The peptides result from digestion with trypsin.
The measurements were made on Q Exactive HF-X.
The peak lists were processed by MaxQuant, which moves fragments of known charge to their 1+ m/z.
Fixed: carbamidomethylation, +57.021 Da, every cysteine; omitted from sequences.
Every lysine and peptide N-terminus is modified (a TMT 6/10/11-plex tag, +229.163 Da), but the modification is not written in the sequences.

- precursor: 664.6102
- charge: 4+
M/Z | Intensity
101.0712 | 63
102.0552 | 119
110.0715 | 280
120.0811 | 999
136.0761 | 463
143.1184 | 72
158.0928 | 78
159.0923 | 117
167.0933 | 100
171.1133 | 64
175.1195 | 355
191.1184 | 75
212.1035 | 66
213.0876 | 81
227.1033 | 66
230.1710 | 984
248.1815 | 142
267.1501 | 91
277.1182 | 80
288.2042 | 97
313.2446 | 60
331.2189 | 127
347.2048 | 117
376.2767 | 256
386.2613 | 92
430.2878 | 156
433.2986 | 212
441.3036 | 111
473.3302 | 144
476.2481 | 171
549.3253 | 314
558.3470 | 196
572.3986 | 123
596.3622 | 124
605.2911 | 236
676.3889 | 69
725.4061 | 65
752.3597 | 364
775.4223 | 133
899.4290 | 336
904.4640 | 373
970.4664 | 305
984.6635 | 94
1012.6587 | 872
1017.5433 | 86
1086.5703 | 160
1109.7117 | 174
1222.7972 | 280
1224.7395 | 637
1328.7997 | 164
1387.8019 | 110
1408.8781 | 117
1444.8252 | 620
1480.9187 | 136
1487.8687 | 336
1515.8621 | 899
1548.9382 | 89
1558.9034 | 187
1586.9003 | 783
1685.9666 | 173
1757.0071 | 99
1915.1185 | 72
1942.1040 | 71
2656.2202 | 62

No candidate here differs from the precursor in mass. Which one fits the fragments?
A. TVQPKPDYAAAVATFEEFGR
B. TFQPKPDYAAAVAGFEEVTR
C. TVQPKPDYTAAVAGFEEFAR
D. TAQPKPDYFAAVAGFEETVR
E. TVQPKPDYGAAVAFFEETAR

E: TVQPKPDYGAAVAFFEETAR. For the b and y ions, the match counts are 8 for A, 2 for B, 8 for C, 2 for D and 19 for E.

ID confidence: 99%
Fragment annotation:
* 101.0712 = imm Q
* 102.0552 = imm E
* 120.0811 = imm F
* 136.0761 = imm Y
* 143.1184 = AV-CO internal
* 158.0928 = y1-NH3
* 171.1133 = AV internal
* 175.1195 = y1
* 213.0876 = PD internal
* 230.1710 = cleaved tag
* 277.1182 = FE internal
* 331.2189 = b1
* 347.2048 = y3
* 430.2878 = b2
* 476.2481 = y4
* 558.3470 = b3
* 605.2911 = y5
* 752.3597 = y6
* 899.4290 = y7
* 970.4664 = y8
* 984.6635 = a5
* 1012.6587 = b5
* 1109.7117 = b6
* 1224.7395 = b7
* 1387.8019 = b8
* 1444.8252 = b9
* 1487.8687 = a10
* 1515.8621 = b10
* 1558.9034 = a11
* 1586.9003 = b11
* 1685.9666 = b12
* 1757.0071 = b13